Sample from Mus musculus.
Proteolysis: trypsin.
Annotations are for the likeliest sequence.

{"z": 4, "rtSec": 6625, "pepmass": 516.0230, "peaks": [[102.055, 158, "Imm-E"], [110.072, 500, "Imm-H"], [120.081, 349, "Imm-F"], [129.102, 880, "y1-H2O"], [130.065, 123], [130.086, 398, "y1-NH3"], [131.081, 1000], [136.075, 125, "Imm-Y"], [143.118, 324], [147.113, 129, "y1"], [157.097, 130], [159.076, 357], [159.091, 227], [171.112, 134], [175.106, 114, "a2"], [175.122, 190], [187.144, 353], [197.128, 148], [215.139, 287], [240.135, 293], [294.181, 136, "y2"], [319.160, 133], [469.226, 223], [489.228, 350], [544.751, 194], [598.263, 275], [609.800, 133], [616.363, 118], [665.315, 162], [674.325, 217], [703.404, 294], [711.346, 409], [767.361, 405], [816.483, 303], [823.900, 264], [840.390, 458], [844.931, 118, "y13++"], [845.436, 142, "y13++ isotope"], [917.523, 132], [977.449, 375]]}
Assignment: TTGIVETHFTFKELYFK
Estimated probability: 60%
Other possibilities: something unlisted, 40%
Measured neutral mass: 2060.063 Da
Probable co-eluting peptide: SAEKLWELQHEIEMYR (4+, m/z 516.26): b2 159.076, y3 469.226, y4 598.263, y5 711.346, y6 840.390, y7 977.449